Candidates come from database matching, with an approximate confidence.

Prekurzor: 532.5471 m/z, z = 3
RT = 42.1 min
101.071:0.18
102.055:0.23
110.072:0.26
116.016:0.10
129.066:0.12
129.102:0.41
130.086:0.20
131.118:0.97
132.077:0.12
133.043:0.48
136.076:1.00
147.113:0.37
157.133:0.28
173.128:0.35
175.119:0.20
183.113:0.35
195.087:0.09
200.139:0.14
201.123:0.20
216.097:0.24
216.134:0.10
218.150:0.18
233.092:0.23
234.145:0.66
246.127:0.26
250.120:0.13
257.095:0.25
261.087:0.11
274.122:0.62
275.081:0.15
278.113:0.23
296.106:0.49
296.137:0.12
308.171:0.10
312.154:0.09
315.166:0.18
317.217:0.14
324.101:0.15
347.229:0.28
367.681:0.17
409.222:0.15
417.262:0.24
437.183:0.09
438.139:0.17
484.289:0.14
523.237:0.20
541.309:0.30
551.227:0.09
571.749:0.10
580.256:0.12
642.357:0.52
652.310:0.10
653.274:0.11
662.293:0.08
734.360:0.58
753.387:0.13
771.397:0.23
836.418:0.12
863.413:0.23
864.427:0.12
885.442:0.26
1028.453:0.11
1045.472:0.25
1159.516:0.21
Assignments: 101.071 is a2; 102.055 is Imm-E; 110.072 is Imm-H; 129.066 is b2; 129.102 is y1-H2O; 130.086 is y1-NH3; 136.076 is Imm-Y; 147.113 is y1
Best match: GANYDAEEMTHDDK [outside chance, 30%]; anything else [favoured, 70%]

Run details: The protease used was trypsin. Fragmentation = HCD.